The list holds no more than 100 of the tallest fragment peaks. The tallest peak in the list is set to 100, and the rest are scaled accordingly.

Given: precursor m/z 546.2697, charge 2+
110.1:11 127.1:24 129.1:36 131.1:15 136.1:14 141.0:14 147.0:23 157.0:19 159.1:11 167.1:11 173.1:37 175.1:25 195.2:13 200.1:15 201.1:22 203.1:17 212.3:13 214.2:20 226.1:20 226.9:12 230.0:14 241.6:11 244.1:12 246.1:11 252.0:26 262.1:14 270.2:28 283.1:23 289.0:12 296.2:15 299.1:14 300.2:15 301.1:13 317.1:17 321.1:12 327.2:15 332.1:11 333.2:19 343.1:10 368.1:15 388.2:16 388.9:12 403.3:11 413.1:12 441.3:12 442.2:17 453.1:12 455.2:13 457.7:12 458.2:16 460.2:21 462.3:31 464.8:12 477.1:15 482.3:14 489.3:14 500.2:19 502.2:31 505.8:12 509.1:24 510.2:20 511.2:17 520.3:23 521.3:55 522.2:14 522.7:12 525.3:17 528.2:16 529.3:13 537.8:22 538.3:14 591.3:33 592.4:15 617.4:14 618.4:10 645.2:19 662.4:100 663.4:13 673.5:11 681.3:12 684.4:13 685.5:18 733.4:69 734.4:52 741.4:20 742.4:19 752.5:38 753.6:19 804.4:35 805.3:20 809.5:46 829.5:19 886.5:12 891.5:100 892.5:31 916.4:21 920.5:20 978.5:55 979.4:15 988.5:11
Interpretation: LSSAAAEEASR (secure, 99%)
PTMs: none | Calculated monoisotopic mass: 1090.5255 Da | Share of listed intensity explained: 32% | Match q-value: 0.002 | Protein match: pullulanase (CHLRE_11g476650v5, A0A2K3D8D2) | Species: Chlamydomonas reinhardtii | Order taken from the database: A9-S10
Ion assignments: 173.1 a2, 175.1 y1, 201.1 b2, 270.2 b3-18, 333.2 y3, 462.3 y4, 591.3 y5, 592.4 y5 13C, 662.4 y6, 663.4 y6 13C, 733.4 y7, 741.4 b8-18, 804.4 y8, 805.3 y8 13C, 891.5 y9, 892.5 y9 13C, 978.5 y10, 979.4 y10 13C

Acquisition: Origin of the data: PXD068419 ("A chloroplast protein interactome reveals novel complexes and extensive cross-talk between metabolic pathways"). Sample origin: Chlamydomonas reinhardtii. Affinity purification-mass spectrometry of Venus-3xFLAG-tagged chloroplast proteins in Chlamydomonas reinhardtii was used to map chloroplast protein-protein interactions. Each tagged bait line was purified twice from independently grown cultures, and co-purifying proteins were identified by LC-MS/MS. Recorded for this sample: material: cells; genotype: expressing Venus-3xFLAG-tagged chloroplast protein; treatment: anti-FLAG affinity purification; medium: TP medium, air bubbling, 150 umol photons m-2 s-1 light; extract: FLAG pull-down eluate, in-gel tryptic digest. The digest was prepared with trypsin. MS/MS acquired on Orbitrap Fusion Lumos. Fragments were measured at unit resolution, so match them within 0.5 m/z.